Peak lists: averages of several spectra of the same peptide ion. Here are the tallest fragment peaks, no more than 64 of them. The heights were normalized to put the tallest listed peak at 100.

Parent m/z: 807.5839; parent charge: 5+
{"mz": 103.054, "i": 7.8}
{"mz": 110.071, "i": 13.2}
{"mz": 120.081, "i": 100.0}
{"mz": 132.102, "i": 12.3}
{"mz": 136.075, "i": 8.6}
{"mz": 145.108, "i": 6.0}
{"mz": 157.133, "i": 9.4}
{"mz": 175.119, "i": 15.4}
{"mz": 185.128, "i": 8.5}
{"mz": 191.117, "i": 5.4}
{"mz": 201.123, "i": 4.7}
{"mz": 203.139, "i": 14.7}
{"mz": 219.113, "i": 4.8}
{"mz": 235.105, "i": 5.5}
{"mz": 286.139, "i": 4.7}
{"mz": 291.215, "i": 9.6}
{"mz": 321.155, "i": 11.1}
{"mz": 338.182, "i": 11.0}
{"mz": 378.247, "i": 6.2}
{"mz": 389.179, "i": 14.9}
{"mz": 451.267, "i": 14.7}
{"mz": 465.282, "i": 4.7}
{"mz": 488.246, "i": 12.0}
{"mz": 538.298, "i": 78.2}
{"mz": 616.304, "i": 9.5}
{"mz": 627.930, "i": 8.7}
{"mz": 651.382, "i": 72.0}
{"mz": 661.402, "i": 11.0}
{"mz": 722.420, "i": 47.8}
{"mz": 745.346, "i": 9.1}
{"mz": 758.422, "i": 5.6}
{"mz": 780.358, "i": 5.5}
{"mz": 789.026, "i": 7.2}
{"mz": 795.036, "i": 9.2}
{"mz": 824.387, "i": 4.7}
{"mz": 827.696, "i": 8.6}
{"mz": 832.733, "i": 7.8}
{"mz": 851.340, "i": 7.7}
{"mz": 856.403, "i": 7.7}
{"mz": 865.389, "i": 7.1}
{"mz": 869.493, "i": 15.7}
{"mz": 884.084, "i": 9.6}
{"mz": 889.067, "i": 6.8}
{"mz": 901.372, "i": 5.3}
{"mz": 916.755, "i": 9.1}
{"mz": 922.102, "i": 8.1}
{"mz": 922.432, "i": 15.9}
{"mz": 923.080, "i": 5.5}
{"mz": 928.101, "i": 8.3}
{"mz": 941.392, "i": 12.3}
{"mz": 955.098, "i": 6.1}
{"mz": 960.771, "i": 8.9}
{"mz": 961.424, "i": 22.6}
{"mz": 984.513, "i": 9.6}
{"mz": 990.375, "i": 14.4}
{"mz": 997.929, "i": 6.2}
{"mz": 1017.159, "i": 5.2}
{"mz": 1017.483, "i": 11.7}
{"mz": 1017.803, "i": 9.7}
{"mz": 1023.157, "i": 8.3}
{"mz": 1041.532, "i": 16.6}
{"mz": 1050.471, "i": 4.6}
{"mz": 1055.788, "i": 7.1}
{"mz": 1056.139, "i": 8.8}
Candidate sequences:
- (+144.10)-EDVQETDTSQK(+144.10)DQS(+79.97)PASHEIATNLGDFAISLYR [50%]
- (+144.10)-EDVQETDTSQK(+144.10)DQSPAS(+79.97)HEIATNLGDFAISLYR [15%]
- (+144.10)-EDVQETDTS(+79.97)QK(+144.10)DQSPASHEIATNLGDFAISLYR [15%]
- (+144.10)-EDVQETDTSQK(+144.10)DQSPASHEIAT(+79.97)NLGDFAISLYR [10%]
Assignments (top candidate): 175.12 [y(1)+], 338.18 [y(2)+], 451.27 [y(3)+], 538.30 [y(4)+], 651.38 [y(5)+], 722.42 [y(6)+], 869.49 [y(7)+], 984.51 [y(8)+], 1041.53 [y(9)+], 389.18 [b(2)+], 488.25 [b(3)+], 616.30 [b(4)+], 745.35 [b(5)+], 961.42 [b(7)+], 827.70 [b(19)+++], 865.39 [b(20)+++], 889.07 [b(21)+++], 960.77 [b(23)+++], 321.16 [y(2)-NH3+], 824.39 [b(12)-NH3++], 157.13 [internal IA-CO], 185.13 [internal IA], 191.12 [internal FA-CO], 201.12 [internal IS], 219.11 [internal FA], 286.14 [internal LGD], 110.07 [Imm-H], 120.08 [Imm-F], 136.08 [Imm-Y], 145.11 [cleaved tag]

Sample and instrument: Sampled organism(s): Mus musculus. The fragmentation method was HCD.